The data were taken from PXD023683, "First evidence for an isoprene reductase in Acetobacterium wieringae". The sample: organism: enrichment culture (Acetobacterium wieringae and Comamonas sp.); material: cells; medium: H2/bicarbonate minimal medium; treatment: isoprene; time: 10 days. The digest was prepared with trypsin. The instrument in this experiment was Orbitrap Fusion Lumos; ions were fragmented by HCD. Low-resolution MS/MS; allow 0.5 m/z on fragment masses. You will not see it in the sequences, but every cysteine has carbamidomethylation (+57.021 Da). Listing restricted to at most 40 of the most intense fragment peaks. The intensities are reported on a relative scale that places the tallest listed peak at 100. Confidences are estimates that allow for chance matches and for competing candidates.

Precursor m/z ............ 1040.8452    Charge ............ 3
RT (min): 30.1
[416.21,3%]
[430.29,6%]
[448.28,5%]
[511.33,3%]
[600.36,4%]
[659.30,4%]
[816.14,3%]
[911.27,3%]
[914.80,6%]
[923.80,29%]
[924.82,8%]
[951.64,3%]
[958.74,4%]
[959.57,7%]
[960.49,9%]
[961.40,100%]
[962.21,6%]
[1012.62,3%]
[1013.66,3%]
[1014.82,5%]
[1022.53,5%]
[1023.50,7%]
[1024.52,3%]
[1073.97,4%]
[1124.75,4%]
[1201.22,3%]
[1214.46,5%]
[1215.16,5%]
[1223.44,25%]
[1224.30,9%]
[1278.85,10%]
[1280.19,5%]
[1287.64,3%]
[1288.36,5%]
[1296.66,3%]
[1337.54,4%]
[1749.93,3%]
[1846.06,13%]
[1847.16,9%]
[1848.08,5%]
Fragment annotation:
y10: 1012.62
y12: 1296.66
y17: 1846.06
y17^2: 923.80
y23^2: 1223.44
y24^2: 1287.64
y25^2: 1337.54
b4: 448.28
y24-H2O^2: 1278.85
b4-H2O: 430.29
b6-NH3: 659.30
y17 iso1: 1847.16
Proposed peptide: MTNTVEPTTTQAPPNQLFHSHNLANASAK
Conf.: very likely, 90%
Alternative assignments: nothing close
PTMs: none
Chemical formula: C133H210N40O45S
Calculated monoisotopic mass: 3119.5094 Da
Precursor mass error: +1.4 ppm
Explained intensity: 33%
Cleavages seen: 6 of 28
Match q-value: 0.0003
Residues the ladder does not order: M1-T4, P7-A12, P13-L17, F18-H19, S20-K29